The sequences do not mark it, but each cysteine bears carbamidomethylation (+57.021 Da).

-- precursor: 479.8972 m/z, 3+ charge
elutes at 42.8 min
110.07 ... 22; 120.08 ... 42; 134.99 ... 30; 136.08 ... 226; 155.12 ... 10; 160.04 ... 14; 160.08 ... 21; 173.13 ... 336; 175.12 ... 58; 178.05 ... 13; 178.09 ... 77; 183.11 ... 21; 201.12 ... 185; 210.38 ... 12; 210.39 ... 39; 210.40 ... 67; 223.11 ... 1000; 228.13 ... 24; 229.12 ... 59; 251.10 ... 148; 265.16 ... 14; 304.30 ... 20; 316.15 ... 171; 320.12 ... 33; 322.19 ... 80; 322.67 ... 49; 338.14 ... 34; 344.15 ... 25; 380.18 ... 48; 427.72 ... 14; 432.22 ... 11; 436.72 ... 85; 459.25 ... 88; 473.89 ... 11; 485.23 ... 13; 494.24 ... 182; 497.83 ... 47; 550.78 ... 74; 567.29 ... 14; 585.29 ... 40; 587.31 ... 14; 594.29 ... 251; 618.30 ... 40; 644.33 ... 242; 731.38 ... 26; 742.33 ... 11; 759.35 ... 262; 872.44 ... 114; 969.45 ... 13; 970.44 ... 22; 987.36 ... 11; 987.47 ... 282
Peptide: SYSLDLDGQHFR, 99%
Mods: none
Molecular formula: C63H92N18O21
Mass error: +0.9 ppm
Matched intensity: 90%
Species: Homo sapiens
Ion assignments:
110.07  imm H
120.08  imm F
136.08  imm Y
173.13  int(SL-CO)
175.12  y1
183.11  int(SL-H2O)
201.12  int(SL)
223.11  a2
229.12  int(LD)
251.10  b2
316.15  int(SLD)
320.12  b3-H2O
322.19  y2
322.67  y5++
338.14  b3
344.15  int(DLD)
380.18  y6++
427.72  y7-H2O++
436.72  y7++
459.25  y3
473.89  p-H2O+++
485.23  y8-H2O++
494.24  y8++
550.78  y9++
585.29  y10-H2O++
587.31  y4
594.29  y10++
644.33  y5
742.33  y6-NH3
759.35  y6
872.44  y7
969.45  y8-H2O
970.44  y8-NH3
987.47  y8

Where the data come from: Material from Homo sapiens was analysed. Recorded for this sample: strain: U2OS; material: cells; method: Q Exactive HF; fraction: F3. The digesting enzyme was trypsin. Fragmentation | HCD.